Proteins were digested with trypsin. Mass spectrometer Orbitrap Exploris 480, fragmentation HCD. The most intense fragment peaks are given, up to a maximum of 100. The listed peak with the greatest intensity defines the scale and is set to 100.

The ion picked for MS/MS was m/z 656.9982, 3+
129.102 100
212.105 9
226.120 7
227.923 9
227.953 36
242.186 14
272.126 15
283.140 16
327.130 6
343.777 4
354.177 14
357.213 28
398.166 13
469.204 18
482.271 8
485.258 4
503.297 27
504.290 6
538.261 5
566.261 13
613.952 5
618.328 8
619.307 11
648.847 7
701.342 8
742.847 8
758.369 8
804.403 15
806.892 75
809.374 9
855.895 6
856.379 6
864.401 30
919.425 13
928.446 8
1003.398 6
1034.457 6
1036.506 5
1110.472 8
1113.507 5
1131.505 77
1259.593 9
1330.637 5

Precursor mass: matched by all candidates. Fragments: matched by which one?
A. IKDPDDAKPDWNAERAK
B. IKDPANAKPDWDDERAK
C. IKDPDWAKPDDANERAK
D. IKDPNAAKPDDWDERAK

D.

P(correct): 0.99
Fragment assignments: 129.10 [y1-H2O] | 1131.51 [y9] | 806.89 [y14++] | 864.40 [y15++] | 357.21 [b3] | 503.30 [y4] | 283.14 [PNA internal] | 804.40 [y6] | 242.19 [b2] | 354.18 [PNAA internal] | 919.43 [y7] | 398.17 [DPNA internal] | 566.26 [y9++] | 619.31 [y16+++] | 1259.59 [y10] | 212.11 [PN internal] | 928.45 [y16++] | 701.34 [y12++] | 482.27 [PNAAK internal] | 758.37 [y13++] | 618.33 [y5] | 327.13 [DPN internal] | 855.90 [y15-NH3++] | 1034.46 [y8] | 1330.64 [y11] | 538.26 [y14+++] | 1113.51 [y9-H2O]